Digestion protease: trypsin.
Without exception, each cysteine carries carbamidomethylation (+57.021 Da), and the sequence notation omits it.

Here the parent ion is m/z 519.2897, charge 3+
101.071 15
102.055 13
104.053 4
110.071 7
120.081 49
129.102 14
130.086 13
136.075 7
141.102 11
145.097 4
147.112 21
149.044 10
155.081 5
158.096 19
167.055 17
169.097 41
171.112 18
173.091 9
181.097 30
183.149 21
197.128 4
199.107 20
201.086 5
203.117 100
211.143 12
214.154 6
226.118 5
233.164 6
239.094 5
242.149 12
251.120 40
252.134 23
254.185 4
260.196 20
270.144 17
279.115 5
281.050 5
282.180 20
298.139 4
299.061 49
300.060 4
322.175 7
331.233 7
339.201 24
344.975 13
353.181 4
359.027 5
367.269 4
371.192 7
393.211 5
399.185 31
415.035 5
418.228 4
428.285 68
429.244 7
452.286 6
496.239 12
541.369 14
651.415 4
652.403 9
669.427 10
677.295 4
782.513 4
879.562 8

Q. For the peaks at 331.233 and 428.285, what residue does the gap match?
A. Taking the difference yields 97.052, in agreement with proline (P), residue mass 97.053.

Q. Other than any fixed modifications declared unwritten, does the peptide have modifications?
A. No, none to report.

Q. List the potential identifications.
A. FMPTAEPLQLPAIK
Confidence: very strong
Alternative assignments: nothing close

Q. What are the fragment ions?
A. 101.071: immonium Q | 102.055: immonium E | 104.053: immonium M | 120.081: immonium F | 129.102: y1-18 | 130.086: y1-17 | 147.112: y1 | 251.120: a2 | 252.134: internal PTA-18 | 260.196: y2 | 270.144: internal PTA | 279.115: b2 | 282.180: internal LPA | 298.139: internal AEP | 331.233: y3 | 339.201: internal PLQ | 399.185: internal PTAE | 428.285: y4 | 452.286: internal PLQL | 496.239: internal PTAEP | 541.369: y5 | 652.403: y6-17 | 669.427: y6 | 677.295: b6 | 782.513: y7 | 879.562: y8

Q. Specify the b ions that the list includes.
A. b2 and b6.

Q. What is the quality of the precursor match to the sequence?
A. Error in ppm: -0.5 (calculated m/z 519.2899).

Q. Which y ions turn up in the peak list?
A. y1, y2, y3, y4, y5, y6, y7 and y8.